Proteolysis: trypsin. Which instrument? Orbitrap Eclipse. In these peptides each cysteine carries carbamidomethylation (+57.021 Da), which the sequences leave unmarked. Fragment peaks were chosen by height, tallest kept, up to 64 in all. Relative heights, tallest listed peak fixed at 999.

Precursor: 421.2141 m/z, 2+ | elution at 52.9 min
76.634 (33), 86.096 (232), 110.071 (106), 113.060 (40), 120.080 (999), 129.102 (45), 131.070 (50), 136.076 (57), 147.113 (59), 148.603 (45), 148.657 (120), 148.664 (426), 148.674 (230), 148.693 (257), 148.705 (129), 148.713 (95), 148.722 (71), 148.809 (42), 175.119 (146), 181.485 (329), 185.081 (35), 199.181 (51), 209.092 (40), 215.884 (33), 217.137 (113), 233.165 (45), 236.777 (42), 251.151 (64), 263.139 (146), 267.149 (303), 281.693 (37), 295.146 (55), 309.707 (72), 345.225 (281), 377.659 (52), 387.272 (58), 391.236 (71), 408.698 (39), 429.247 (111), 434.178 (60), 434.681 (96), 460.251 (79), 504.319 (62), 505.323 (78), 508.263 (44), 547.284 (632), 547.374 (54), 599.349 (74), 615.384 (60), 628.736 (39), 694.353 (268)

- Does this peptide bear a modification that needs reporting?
  Negative.

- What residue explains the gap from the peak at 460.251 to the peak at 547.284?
  The step is 87.033; serine (S) has residue mass 87.032 and matches it.

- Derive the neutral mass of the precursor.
  840.414 Da, which is the difference m/z − 1.00728 multiplied by 2.

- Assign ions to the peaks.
  175.12 is y1 +R; 460.25 is y4 +GDL; 547.28 is y5 +S; 694.35 is y6 +F; 295.15 is b2 +FF; 267.15 is a2; 86.10 is immonium L/I; 120.08 is immonium F

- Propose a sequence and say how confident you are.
  FFSGDLR - 90%

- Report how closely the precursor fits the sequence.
  m/z (calc) = 421.2138; error = +0.8 ppm.